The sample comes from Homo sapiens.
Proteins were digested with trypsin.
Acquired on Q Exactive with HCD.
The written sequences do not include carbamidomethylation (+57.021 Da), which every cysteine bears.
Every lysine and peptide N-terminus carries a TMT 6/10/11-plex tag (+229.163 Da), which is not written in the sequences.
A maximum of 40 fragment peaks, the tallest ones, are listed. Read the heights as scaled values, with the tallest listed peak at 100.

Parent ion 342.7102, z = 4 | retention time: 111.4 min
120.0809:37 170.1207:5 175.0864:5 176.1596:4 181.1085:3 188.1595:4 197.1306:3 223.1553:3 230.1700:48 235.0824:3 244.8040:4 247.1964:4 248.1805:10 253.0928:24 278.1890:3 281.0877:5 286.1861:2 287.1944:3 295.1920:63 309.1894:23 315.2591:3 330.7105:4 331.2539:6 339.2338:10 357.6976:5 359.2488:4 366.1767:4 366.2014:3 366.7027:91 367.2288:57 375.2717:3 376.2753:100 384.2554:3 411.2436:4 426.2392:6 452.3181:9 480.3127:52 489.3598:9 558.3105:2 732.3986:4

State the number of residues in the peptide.
7 amino acid residues.

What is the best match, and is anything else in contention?
HLHDFLK 99%

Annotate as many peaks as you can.
y1 +K: 376.2753
y2 +L: 489.3598
b1 +H: 367.2288
b2 +L: 480.3127
b3++ +H: 309.1894
b4 +D: 732.3986
b4++: 366.7027
b4+++: 244.8040
y1-NH3: 359.2488
b4-H2O++: 357.6976
a1: 339.2338
a2: 452.3181
internal HD: 253.0928
internal LHD: 366.1767
Imm-F: 120.0809
whole tag: 230.1700

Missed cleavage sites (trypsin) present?
None present.

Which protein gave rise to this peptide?
Serine/threonine-protein phosphatase 4 regulatory subunit 1 (PPP4R1, Q8TF05), residues 724 to 730.

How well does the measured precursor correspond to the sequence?
The computed m/z is 342.7105; the error is therefore -0.7 ppm.